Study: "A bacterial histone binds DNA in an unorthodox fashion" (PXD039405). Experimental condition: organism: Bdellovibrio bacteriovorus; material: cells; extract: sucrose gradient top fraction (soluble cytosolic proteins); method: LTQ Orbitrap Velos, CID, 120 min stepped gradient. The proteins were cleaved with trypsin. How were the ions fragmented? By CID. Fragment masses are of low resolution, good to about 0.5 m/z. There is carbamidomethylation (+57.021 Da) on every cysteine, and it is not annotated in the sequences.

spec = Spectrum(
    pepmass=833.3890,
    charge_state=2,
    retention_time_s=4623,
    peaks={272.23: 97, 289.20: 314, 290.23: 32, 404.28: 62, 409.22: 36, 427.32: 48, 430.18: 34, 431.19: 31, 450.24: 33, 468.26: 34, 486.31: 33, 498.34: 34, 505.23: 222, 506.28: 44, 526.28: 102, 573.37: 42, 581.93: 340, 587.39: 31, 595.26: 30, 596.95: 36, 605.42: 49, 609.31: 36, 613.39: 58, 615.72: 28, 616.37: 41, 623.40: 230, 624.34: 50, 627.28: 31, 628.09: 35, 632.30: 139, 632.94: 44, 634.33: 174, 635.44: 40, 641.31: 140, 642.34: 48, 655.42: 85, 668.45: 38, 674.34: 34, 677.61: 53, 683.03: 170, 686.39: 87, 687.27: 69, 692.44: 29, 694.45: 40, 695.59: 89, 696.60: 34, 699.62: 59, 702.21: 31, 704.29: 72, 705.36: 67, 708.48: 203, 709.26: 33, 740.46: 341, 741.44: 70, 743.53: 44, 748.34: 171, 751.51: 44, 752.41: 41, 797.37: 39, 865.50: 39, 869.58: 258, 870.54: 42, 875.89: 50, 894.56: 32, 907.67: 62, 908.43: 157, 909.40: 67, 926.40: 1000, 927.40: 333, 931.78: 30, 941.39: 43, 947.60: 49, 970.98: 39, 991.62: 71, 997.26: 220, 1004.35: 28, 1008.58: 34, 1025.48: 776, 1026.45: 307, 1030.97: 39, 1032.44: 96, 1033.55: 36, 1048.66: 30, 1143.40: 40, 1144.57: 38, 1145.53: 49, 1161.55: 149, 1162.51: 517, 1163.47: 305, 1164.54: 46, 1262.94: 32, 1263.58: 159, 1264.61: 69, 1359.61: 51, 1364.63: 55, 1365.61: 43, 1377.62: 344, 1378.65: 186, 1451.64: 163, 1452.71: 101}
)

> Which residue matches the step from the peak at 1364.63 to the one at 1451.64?
For a gap of 87.01, the match is serine (S), with residue mass 87.03.

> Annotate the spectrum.
272.23 → y2-NH3+
289.20 → y2+
404.28 → y3+
486.31 → b5-H2O+
505.23 → y4+
506.28 → y4+ isotope
581.93 → y9++
613.39 → a6+
616.37 → y5-H2O+
623.40 → b6-H2O+ or y10-H2O++
632.30 → y10++ or b11++
634.33 → y5+
635.44 → y5+ isotope
641.31 → b6+
642.34 → b6+ isotope
683.03 → y11++
740.46 → b7+
741.44 → b7+ isotope
797.37 → y6+
869.58 → b8+
870.54 → b8+ isotope
908.43 → y7-H2O+
926.40 → y7+
927.40 → y7+ isotope
1025.48 → y8+
1026.45 → y8+ isotope
1032.44 → b9+
1033.55 → b9+ isotope
1145.53 → y9-NH3+
1161.55 → b10+
1162.51 → y9+
1163.47 → y9+ isotope
1263.58 → y10+
1264.61 → y10+ isotope
1359.61 → b12-H2O+
1364.63 → y11+
1365.61 → y11+ isotope
1377.62 → b12+
1378.65 → b12+ isotope
1451.64 → y12+
1452.71 → y12+ isotope

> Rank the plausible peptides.
TISTTHVEYETDNR
Confidence: very strong, 99%
Close rivals: none found

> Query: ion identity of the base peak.
That peak, m/z 926.40, is y7+: the last 7 residues (EYETDNR), charge 1+.

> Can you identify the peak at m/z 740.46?
m/z 740.46 is b7+: the first 7 residues (TISTTHV), charge 1+.

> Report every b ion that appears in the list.
b6, b7, b8, b9, b10 and b12.

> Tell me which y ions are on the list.
y2, y3, y4, y5, y6, y7, y8, y9, y10, y11 and y12.